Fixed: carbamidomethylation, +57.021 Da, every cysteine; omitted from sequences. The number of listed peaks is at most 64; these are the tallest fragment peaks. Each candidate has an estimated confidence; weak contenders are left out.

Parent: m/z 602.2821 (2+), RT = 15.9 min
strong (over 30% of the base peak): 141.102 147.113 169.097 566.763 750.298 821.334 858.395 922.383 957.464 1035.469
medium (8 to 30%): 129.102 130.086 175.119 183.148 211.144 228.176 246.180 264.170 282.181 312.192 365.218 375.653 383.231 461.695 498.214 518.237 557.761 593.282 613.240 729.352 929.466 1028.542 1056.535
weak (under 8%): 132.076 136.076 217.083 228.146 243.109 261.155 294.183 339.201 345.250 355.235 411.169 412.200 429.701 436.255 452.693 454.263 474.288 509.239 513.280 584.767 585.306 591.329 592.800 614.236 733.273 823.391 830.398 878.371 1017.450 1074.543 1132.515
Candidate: APLTAHDCYR - almost certain
PTMs: only the fixed ones
Formula: C51H78N16O16S
Mass error: -0.5 ppm
Cleavages seen: 8 of 9
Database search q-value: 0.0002
Protein: Legumain (LGMN, F6QSX9)
Residues: 382-391
Order not shown by the fragments: C8-Y9
Fragment ions:
922.38 y7
566.76 y9++
750.30 y5
821.33 y6
169.10 b2
1035.47 y8
141.10 a2
461.70 y7++
498.21 y3
613.24 y4
518.24 y8++
593.28 p-H2O++
375.65 y5++
183.15 internal PL-CO
211.14 internal PL
383.23 b4
557.76 y9-H2O++
264.17 b3-H2O
175.12 y1
312.19 internal PLT
282.18 b3
365.22 b4-H2O
294.18 internal PLT-H2O
355.24 a4
136.08 Y immonium
411.17 y6++
1132.52 y9
1017.45 y8-H2O
436.26 b5-H2O
591.33 b6
733.27 y5-NH3
452.69 y7-H2O++
454.26 b5

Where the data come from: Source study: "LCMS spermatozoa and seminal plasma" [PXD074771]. The sample derives from Equus caballus. Experimental condition: material: spermatozoa (semen pellet). Protein cleavage by trypsin. MS/MS on Q Exactive HF, fragmentation by HCD.